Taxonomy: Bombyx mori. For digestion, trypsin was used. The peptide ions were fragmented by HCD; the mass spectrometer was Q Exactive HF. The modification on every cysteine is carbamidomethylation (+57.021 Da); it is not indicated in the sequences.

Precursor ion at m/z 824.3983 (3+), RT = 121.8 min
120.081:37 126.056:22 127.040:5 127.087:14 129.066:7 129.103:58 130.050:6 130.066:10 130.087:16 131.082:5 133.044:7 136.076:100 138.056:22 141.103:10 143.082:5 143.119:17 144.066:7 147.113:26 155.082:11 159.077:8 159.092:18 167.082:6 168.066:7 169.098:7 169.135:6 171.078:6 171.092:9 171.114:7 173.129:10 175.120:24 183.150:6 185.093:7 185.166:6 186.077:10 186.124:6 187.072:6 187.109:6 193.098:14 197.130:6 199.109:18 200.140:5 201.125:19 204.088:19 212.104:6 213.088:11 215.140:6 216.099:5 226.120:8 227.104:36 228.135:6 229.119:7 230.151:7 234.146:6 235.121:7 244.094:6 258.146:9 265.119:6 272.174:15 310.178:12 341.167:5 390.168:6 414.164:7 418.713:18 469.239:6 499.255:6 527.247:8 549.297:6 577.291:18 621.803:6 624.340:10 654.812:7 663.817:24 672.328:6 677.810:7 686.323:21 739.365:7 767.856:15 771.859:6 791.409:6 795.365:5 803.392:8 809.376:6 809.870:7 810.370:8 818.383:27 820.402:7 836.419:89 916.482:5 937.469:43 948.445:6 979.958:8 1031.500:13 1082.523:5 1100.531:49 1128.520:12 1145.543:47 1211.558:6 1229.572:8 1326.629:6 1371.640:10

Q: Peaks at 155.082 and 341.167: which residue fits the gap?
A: Difference 186.085, in line with tryptophan (W) (residue mass 186.079).

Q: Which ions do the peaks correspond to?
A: y1 +K = 147.113, y2 +Y = 310.178, y5 +SNL = 624.340, y6 +D = 739.365, y7 +P = 836.419, y7^2 = 418.713, y8 +T = 937.469, y8^2 = 469.239, y9 +Y = 1100.531, y10 +E = 1229.572, y11 +P = 1326.629, y11^2 = 663.817, b2 +GP = 155.082, b3 +W = 341.167, b5 +VH = 577.291, b7 +PE = 803.392, b9 +ID = 1031.500, b10 +N = 1145.543, b11^2 +P = 621.803, b12 +E = 1371.640, b12^2 = 686.323, b13^2 +Y = 767.856, b14^2 +T = 818.383, y1-H2O = 129.103, y1-NH3 = 130.087, y9-H2O = 1082.523, y10-H2O = 1211.558, y11-H2O^2 = 654.812, b10-NH3 = 1128.520, b12-NH3^2 = 677.810, b14-H2O^2 = 809.376, b14-NH3^2 = 809.870, a2 = 127.087, a5 = 549.297, TP-CO internal = 171.114, PD-CO internal = 185.093, TP internal = 199.109, NL-CO internal = 200.140, ID-CO internal = 201.125, NP internal = 212.104, PD internal = 213.088, PE internal = 227.104, NL internal = 228.135, ID internal = 229.119, HP internal = 235.121, YT internal = 265.119, PEY internal = 390.168, PDSN internal = 414.164, PDSNL internal = 527.247, imm. Y = 136.076, imm. W = 159.092, b14-NH3^2 13C = 810.370

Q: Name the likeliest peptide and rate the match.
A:
#1 GPWVHPEIDNPEYTPDSNLYK	99%

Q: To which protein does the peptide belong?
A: Calreticulin (crt, Q7Z1E6), residues 287 to 307.